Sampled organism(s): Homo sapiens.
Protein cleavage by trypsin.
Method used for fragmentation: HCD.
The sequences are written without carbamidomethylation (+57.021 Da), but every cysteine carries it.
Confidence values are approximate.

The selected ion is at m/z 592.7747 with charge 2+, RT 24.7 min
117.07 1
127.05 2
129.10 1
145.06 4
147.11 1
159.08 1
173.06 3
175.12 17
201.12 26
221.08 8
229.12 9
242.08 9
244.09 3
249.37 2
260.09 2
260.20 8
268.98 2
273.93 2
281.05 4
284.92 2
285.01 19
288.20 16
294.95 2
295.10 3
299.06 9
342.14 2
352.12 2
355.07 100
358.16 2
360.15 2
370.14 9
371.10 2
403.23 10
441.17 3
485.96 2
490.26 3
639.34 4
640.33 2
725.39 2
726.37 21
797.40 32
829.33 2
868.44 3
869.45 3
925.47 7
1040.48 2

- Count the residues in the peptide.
  A total of 12 residues.

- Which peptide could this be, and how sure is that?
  {"GSDGAASSYQ[Deamidated]LK": 0.99}

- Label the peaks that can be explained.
  y1 at 147.11 | y2 at 260.20 | y5 at 639.34 | y6 at 726.37 | y7 at 797.40 | y8 at 868.44 | y9 at 925.47 | y10 at 1040.48 | b2 at 145.06 | b3 at 260.09 | y1-H2O at 129.10 | b2-H2O at 127.05 | b3-H2O at 242.08 | b5-H2O at 370.14 | b6-H2O at 441.17 | a2 at 117.07 | DGA internal at 244.09

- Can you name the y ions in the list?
  y1, y2, y5, y6, y7, y8, y9 and y10.